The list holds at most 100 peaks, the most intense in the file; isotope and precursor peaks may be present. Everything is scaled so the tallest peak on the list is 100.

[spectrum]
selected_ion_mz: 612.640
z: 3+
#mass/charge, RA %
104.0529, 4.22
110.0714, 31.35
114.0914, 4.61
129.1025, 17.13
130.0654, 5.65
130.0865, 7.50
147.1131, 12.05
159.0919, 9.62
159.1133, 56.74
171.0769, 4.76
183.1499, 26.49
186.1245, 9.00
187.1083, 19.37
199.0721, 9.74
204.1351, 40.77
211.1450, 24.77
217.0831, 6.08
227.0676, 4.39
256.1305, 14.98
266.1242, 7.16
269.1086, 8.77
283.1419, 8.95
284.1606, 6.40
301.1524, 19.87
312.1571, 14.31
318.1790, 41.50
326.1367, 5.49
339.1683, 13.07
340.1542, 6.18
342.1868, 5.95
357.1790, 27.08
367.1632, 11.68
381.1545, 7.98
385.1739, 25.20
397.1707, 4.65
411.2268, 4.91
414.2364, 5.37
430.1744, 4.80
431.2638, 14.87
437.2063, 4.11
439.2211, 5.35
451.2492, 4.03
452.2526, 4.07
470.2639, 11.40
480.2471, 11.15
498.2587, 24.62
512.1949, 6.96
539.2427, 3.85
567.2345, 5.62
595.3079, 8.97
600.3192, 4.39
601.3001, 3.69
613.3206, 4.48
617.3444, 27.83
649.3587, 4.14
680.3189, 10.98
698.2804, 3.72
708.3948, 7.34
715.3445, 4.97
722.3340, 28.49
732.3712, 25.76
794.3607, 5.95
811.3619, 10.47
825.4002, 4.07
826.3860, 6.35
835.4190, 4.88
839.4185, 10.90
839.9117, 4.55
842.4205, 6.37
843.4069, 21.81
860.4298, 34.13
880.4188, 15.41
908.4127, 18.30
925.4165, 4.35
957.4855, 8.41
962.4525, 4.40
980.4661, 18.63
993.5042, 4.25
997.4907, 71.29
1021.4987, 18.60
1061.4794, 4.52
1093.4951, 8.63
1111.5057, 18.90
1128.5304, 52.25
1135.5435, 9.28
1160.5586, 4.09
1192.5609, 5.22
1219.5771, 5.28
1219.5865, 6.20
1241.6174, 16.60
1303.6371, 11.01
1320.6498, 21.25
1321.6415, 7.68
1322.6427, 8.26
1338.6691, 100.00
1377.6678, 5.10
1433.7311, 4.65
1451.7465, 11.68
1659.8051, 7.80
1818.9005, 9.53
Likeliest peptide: SVSE[Dehydrated]LPIMHQDWLNGK
Match confidence: low, 60%
Other candidates: SVS[Dehydrated]ELPIMHQDWLNGK, very low, 30%
Observed mass: 1834.898 Da
Identified fragments, taking the likeliest candidate: 147.11: y1, 204.14: y2, 318.18: y3, 431.26: y4, 617.34: y5, 732.37: y6, 860.43: y7, 997.49: y8, 1128.53: y9, 1241.62: y10, 1338.67: y11, 1451.75: y12, 187.11: b2, 385.17: b4, 498.26: b5, 595.31: b6, 708.39: b7, 1219.58: b11, 129.10: y1-H2O, 130.09: y1-NH3, 186.12: y2-H2O, 301.15: y3-NH3, 414.24: y4-NH3, 600.32: y5-NH3, 715.34: y6-NH3, 842.42: y7-H2O, 843.41: y7-NH3, 980.47: y8-NH3, 1111.51: y9-NH3, 1320.65: y11-H2O, 1433.73: y12-H2O, 256.13: b3-H2O, 367.16: b4-H2O, 480.25: b5-H2O, 159.11: a2, 357.18: a4, 470.26: a5, 171.08: int(SE[Dehydrated]-CO), 183.15: int(LP-CO), 199.07: int(SE[Dehydrated]), 211.15: int(LP), 266.12: int(HQ), 269.11: int(MH), 312.16: int(SE[Dehydrated]L), 342.19: int(PIM), 381.15: int(HQD), 411.23: int(VSE[Dehydrated]L), 430.17: int(QDW), 512.19: int(MHQD), 567.23: int(HQDW), 722.33: int(PIMHQD), 104.05: imm(M), 110.07: imm(H), 159.09: imm(W)

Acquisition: The sample was obtained from Homo sapiens. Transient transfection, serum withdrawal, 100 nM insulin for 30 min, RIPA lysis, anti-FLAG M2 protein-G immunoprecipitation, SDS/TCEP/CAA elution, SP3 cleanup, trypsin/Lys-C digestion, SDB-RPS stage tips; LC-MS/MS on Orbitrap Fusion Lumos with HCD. Conditions of this sample: strain: HEK293T; material: cells; treatment: insulin; dose: 100 nM; time: 30 min; extract: anti-FLAG immunoprecipitation. Cleaved with trypsin. Instrument = Orbitrap Fusion Lumos. Note that fragments of known charge are reported as if singly charged.